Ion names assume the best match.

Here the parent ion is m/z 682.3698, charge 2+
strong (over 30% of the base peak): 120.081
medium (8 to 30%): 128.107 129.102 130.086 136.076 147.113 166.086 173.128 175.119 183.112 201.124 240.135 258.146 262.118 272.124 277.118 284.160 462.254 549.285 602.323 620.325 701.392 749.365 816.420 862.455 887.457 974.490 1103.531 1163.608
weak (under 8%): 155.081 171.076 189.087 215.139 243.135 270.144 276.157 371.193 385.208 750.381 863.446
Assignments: y1 +K 147.113 | y2 +E 276.157 | y4 +SV 462.254 | y5 +S 549.285 | y6 +A 620.325 | y7 +E 749.365 | y8 +L 862.455 | y11 +STL 1163.608 | b2 +VT 201.124 | y1-H2O 129.102 | y1-NH3 130.086 | y2-H2O 258.146 | y6-H2O 602.323 | b2-H2O 183.112 | b3-H2O 270.144 | b4-H2O 371.193 | a2 173.128
Best candidate: VTSTLLEASSVEK, probability 0.99
Mods: none
Elemental formula: C58H102N14O23
Mass error: +0.6 ppm
Matched intensity: 41%
Bonds covered: 8 of 12
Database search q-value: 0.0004
Residues whose order the peaks leave open: V1-T2, S3-L5, S10-V11

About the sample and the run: Recorded for this sample: material: conidial surface peptides (trypsin shaving); medium: potato dextrose agar. The peptides come from proteins digested with trypsin. Instrument of acquisition: Q Exactive HF.